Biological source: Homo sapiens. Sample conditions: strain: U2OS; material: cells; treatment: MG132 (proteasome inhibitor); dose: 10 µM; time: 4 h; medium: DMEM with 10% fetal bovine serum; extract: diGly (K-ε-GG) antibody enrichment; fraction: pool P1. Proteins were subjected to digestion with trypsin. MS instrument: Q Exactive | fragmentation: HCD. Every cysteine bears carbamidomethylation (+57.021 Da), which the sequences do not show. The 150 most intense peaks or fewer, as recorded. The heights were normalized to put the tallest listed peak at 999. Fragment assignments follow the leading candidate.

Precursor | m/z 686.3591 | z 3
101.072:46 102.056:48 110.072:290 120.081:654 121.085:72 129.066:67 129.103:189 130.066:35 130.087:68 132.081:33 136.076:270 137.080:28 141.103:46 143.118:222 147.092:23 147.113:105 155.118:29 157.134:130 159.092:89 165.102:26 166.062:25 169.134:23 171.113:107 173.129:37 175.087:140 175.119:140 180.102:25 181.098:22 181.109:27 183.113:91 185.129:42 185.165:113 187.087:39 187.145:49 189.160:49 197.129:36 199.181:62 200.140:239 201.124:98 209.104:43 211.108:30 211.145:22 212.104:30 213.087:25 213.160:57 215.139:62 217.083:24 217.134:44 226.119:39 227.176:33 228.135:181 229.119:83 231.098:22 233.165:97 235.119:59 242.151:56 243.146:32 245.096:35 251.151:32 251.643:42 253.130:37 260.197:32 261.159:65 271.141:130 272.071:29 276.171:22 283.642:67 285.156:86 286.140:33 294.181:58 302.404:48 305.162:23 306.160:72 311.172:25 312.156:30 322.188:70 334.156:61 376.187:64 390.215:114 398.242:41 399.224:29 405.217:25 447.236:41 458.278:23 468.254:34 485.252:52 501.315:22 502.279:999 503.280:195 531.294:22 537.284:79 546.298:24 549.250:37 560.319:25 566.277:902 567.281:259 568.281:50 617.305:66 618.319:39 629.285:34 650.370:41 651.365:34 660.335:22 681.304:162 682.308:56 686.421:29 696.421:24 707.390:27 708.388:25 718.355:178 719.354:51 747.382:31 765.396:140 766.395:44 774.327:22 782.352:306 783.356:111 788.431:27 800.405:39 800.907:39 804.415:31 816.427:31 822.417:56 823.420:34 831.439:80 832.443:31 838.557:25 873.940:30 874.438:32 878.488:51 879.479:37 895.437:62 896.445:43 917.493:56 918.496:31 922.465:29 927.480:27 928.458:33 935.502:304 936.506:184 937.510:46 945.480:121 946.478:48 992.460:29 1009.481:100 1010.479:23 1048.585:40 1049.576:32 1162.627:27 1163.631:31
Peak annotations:
175.119 y1 +R
322.188 y2 +F
566.277 y4 +PM(ox)
283.642 y4²⁺
681.304 y5 +D
782.352 y6 +T
895.437 y7 +L
1009.481 y8 +N
390.215 b2 +FK(gg)
537.284 b3 +F
650.370 b4 +I
765.396 b5 +D
878.488 b6 +I
935.502 b7 +G
468.254 b7²⁺
1048.585 b8 +I
1162.627 b9 +N
305.162 y2-NH3
502.279 y4-CH4SO
549.250 y4-NH3
251.643 y4-CH4SO²⁺
617.305 y5-CH4SO
718.355 y6-CH4SO
831.439 y7-CH4SO
945.480 y8-CH4SO
992.460 y8-NH3
747.382 b5-H2O
917.493 b7-H2O
285.156 int. GIN
286.140 int. DIG
376.187 int. FID
398.242 int. IGIN
399.224 int. IDIG
120.081 Imm-F
121.085 Imm-F 13C
503.280 y4-CH4SO 13C
567.281 y4 13C
568.281 y4 13C2
682.308 y5 13C
719.354 y6-CH4SO 13C
766.395 b5 13C
783.356 y6 13C
832.443 y7-CH4SO 13C
896.445 y7 13C
918.496 b7-H2O 13C
936.506 b7 13C
937.510 b7 13C2
946.478 y8-CH4SO 13C
1010.479 y8 13C
1163.631 b9 13C
Match: FK(gg)FIDIGINLTDPM(ox)FR
Match confidence: very high, 99%
Formula: C95H145N23O26S | Error: +5.0 ppm | Explained intensity: 54% | Precursor neutral mass: 2056.055 Da | Residues the ladder does not order: F1-K2, P13-M14